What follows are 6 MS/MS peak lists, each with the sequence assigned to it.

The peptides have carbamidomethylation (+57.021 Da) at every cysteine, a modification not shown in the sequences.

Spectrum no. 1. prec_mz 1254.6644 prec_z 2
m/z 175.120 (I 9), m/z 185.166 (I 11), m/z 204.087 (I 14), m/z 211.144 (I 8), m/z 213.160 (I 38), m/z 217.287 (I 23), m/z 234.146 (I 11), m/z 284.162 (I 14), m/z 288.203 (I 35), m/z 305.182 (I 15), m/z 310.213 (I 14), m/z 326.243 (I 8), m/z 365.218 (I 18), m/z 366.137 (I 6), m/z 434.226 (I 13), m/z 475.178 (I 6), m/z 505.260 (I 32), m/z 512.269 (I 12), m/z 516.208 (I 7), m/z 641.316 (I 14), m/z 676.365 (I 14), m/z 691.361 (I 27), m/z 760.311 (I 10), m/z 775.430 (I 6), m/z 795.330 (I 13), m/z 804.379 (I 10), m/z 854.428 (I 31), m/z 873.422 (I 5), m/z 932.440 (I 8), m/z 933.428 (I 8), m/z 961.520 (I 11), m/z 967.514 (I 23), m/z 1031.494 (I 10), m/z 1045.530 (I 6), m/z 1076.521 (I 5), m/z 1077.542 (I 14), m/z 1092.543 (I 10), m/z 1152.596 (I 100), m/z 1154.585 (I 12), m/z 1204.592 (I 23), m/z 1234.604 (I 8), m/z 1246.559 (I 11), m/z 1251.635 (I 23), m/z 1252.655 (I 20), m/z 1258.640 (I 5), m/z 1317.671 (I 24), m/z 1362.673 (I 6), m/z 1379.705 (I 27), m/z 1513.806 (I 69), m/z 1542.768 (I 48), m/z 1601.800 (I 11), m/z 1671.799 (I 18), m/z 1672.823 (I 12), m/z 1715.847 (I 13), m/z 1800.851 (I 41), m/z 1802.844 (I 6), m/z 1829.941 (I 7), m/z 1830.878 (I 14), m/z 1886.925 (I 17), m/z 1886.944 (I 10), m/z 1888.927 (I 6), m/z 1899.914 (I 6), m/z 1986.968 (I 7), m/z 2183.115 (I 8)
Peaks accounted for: 234.146 (y2 +SK) | 305.182 (y3 +A) | 434.226 (y4 +E) | 505.260 (y5 +A) | 691.361 (y7 +SV) | 854.428 (y8 +Y) | 967.514 (y9 +L) | 1152.596 (y11 +GQ) | 1251.635 (y12 +V) | 1379.705 (y13 +Q) | 1542.768 (y14 +Y) | 1671.799 (y15 +E) | 1800.851 (y16 +E) | 1899.914 (y17 +V) | 1986.968 (y18 +S) | 2183.115 (y20 +PV) | 213.160 (b2 +IV) | 326.243 (b3 +L) | 1077.542 (y10-H2O) | 1362.673 (y13-NH3) | 185.166 (a2) | 211.144 (int LP) | 284.162 (int PVS) | 310.213 (int VLP) | 512.269 (int PVSVE) | 641.316 (int PVSVEE)
Peptide call: IVLPVSVEEYQVGQLYSVAEASK (prob. 99%)

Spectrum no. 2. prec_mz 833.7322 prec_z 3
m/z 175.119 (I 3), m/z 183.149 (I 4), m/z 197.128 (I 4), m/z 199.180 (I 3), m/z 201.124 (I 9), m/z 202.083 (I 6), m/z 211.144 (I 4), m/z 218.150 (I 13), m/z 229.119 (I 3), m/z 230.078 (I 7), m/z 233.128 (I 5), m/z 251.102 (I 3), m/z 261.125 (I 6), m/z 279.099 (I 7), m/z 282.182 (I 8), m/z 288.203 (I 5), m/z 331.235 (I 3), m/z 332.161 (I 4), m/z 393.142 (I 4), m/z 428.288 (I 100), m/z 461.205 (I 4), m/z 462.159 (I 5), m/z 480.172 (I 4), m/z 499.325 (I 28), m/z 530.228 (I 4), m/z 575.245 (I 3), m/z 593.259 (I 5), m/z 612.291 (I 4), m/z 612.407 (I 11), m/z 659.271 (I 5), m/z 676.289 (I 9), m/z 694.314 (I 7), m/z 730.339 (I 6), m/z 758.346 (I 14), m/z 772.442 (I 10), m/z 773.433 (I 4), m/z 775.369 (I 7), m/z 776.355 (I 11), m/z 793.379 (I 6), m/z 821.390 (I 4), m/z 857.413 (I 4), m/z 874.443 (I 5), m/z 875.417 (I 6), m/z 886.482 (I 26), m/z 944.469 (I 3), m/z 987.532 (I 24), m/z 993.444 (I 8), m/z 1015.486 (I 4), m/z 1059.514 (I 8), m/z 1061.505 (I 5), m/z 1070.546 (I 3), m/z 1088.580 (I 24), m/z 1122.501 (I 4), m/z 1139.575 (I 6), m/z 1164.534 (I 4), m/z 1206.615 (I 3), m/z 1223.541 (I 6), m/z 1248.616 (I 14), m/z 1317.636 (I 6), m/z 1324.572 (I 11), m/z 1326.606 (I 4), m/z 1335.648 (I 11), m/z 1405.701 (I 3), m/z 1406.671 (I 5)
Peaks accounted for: 218.150 (y2 +AK) | 331.235 (y3 +L) | 428.288 (y4 +P) | 499.325 (y5 +A) | 612.407 (y6 +L) | 772.442 (y7 +C) | 886.482 (y8 +N) | 987.532 (y9 +T) | 1088.580 (y10 +T) | 1248.616 (y11 +C) | 1335.648 (y12 +S) | 1406.671 (y13 +A) | 279.099 (b2 +YD) | 393.142 (b3 +N) | 480.172 (b4 +S) | 593.259 (b5 +L) | 694.314 (b6 +T) | 793.379 (b7 +V) | 201.124 (y2-NH3) | 1317.636 (y12-H2O) | 462.159 (b4-H2O) | 575.245 (b5-H2O) | 676.289 (b6-H2O) | 775.369 (b7-H2O) | 776.355 (b7-NH3) | 874.443 (b8-H2O) | 875.417 (b8-NH3) | 251.102 (a2) | 183.149 (int PL-CO) | 202.083 (int NS) | 211.144 (int PL) | 230.078 (int DN) | 282.182 (int LAP)
Peptide call: YDNSLTVVSNASCTTNCLAPLAK (prob. 99%)

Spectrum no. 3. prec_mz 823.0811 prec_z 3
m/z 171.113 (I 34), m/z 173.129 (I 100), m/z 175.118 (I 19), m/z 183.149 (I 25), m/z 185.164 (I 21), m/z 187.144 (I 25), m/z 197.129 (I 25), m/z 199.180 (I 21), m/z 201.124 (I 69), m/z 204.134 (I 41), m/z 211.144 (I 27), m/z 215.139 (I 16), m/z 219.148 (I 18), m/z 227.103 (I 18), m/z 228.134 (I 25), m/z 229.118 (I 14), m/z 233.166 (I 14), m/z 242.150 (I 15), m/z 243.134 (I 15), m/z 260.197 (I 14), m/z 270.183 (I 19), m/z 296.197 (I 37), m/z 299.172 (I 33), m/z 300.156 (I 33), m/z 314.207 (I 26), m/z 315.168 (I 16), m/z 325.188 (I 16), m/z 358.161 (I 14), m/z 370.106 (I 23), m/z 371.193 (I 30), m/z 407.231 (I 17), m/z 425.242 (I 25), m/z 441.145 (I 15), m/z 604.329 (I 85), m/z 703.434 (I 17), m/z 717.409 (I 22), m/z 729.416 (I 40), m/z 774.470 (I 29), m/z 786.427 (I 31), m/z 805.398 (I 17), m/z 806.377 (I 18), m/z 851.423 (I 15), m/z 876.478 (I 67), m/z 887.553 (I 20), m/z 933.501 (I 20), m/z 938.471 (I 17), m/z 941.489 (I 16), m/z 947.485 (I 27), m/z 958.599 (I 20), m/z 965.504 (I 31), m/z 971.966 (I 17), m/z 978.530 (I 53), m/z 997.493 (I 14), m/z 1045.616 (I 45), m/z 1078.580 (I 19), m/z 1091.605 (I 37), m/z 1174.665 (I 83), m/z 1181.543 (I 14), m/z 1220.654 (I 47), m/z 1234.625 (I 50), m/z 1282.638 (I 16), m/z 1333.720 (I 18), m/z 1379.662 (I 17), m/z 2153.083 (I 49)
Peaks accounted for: 260.197 (y2 +LK) | 407.231 (y3 +M(ox)) | 997.493 (y8) | 1282.638 (y11 +GEV) | 971.966 (y17²⁺) | 2153.083 (y19 +PL) | 201.124 (b2 +SI) | 315.168 (b3 +N) | 786.427 (b8) | 933.501 (y8-CH4SO) | 1078.580 (y9-H2O) | 173.129 (a2)
Peptide call: SINPLGGFVHYGEVTNDFLM(ox)LK (prob. 90%)

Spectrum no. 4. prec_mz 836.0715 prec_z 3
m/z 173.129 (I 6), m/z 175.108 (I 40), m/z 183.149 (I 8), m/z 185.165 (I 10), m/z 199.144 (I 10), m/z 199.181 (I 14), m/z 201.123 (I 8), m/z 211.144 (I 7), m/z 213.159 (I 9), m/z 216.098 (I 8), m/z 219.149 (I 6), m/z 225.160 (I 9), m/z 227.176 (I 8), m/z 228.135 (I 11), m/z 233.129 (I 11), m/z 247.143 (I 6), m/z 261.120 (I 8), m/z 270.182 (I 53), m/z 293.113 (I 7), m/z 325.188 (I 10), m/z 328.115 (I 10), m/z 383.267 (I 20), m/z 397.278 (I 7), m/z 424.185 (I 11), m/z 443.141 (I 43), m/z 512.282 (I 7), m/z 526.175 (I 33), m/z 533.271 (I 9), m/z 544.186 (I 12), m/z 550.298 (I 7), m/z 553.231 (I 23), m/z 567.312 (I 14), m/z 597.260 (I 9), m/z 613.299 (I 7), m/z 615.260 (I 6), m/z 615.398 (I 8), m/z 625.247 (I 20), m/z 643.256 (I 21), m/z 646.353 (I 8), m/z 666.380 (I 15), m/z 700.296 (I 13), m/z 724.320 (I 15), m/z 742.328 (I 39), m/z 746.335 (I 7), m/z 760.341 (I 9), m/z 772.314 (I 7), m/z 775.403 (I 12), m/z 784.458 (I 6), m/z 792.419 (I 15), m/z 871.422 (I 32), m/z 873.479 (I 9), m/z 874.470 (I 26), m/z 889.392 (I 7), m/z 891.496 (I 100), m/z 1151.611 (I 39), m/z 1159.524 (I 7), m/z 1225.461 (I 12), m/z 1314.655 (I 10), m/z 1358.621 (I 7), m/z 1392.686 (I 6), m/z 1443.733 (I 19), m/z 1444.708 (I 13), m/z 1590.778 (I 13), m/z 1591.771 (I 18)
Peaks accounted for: 175.108 (y2 +VG) | 550.298 (b6) | 792.419 (b8 +LE) | 891.496 (b9 +V) | 1151.611 (b11 +PY) | 1314.655 (b12 +Y) | 1443.733 (b13 +E) | 1590.778 (b14 +F) | 533.271 (b6-NH3) | 646.353 (b7-NH3) | 775.403 (b8-NH3) | 873.479 (b9-H2O) | 874.470 (b9-NH3) | 325.188 (int PLN) | 328.115 (int PDD) | 424.185 (int PYY) | 443.141 (int PDDD) | 544.186 (int PDDDT) | 553.231 (int PYYE) | 567.312 (int PLNLE) | 643.256 (int PDDDTV) | 666.380 (int PLNLEV) | 700.296 (int PYYEF) | 1591.771 (b14 M+1)
Peptide call: GPAPLNLEVPYYEFPDDDTVVVG (prob. 90%)

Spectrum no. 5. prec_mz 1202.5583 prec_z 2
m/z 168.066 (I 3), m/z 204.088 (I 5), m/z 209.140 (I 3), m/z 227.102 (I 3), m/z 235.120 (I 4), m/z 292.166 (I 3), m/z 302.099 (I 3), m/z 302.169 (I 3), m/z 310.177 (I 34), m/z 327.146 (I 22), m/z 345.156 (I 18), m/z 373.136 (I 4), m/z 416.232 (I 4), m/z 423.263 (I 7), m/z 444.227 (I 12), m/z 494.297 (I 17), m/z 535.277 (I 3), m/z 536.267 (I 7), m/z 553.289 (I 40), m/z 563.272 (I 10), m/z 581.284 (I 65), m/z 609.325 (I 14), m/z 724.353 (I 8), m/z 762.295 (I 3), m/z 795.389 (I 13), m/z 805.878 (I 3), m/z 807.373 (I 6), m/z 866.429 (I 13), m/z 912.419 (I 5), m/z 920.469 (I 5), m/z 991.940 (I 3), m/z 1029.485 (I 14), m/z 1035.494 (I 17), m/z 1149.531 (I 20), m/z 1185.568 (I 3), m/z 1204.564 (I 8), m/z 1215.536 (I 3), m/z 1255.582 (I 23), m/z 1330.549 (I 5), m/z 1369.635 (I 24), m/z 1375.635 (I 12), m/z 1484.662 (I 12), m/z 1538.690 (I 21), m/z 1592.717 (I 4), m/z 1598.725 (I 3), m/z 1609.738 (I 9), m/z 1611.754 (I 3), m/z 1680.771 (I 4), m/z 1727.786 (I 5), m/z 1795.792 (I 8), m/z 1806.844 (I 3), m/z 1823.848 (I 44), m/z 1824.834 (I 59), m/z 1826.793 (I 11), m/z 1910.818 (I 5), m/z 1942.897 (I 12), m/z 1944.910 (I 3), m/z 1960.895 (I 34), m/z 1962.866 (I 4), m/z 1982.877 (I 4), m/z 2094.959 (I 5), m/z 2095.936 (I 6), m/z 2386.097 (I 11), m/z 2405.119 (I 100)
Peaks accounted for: 310.177 (y2 +YK) | 423.263 (y3 +I) | 494.297 (y4 +A) | 609.325 (y5 +D) | 724.353 (y6 +D) | 795.389 (y7 +A) | 866.429 (y8 +A) | 1029.485 (y9 +Y) | 1255.582 (y11 +PE) | 1369.635 (y12 +N) | 1484.662 (y13 +D) | 1823.848 (y16 +PEI) | 912.419 (y16²⁺) | 1960.895 (y17 +H) | 345.156 (b3 +GTW) | 444.227 (b4 +V) | 581.284 (b5 +H) | 807.373 (b7 +PE) | 920.469 (b8 +I) | 1035.494 (b9 +D) | 1149.531 (b10 +N) | 1375.635 (b12 +PE) | 1538.690 (b13 +Y) | 1609.738 (b14 +A) | 1680.771 (b15 +A) | 1795.792 (b16 +D) | 1910.818 (b17 +D) | 2094.959 (b19 +AI) | 292.166 (y2-H2O) | 1942.897 (y17-H2O) | 327.146 (b3-H2O) | 563.272 (b5-H2O) | 1592.717 (b14-NH3) | 416.232 (a4) | 553.289 (a5) | 227.102 (int PE) | 235.120 (int HP) | 302.099 (int ADD) | 373.136 (int AADD)
Peptide call: GTWVHPEIDNPEYAADDAIYK (prob. 99%)

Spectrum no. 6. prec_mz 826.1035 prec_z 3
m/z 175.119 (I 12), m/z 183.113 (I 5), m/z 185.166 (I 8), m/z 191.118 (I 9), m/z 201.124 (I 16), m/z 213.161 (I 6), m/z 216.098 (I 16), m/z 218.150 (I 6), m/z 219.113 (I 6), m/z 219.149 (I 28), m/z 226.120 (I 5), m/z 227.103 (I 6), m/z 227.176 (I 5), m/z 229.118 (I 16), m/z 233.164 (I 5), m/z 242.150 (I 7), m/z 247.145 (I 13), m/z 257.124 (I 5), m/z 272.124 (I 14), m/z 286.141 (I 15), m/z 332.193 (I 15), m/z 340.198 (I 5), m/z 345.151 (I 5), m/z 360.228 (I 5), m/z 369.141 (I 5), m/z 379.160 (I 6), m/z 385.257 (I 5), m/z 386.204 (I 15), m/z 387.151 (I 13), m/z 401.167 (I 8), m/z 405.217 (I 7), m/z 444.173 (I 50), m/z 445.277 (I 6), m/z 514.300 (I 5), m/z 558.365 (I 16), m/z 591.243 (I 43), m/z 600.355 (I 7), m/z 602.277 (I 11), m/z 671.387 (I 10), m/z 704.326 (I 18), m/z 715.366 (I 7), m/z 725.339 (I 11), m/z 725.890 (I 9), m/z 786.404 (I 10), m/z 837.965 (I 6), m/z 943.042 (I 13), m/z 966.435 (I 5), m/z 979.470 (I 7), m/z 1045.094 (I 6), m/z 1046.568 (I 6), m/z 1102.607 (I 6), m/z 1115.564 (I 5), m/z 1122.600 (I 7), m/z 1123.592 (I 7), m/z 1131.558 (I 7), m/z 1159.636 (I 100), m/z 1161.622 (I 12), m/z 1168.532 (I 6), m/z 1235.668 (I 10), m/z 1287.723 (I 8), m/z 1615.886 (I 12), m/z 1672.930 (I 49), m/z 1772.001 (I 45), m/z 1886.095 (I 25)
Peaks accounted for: 175.119 (y1 +R) | 1159.636 (y11) | 1287.723 (y12 +K) | 229.118 (b2 +DL) | 602.277 (b6) | 216.098 (y4-NH3²⁺) | 201.124 (a2) | 242.150 (int LAG) | 386.204 (int LQSG)
Peptide call: DLQSGTSGEKVSKLSLVDLAGSER (prob. 90%)

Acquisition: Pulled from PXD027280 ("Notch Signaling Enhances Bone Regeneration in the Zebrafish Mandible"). Sample species: Danio rerio. Digestion was done with trypsin. Instrument = Q Exactive HF. Where isotope peaks gave a fragment's charge, it was converted to its singly charged m/z.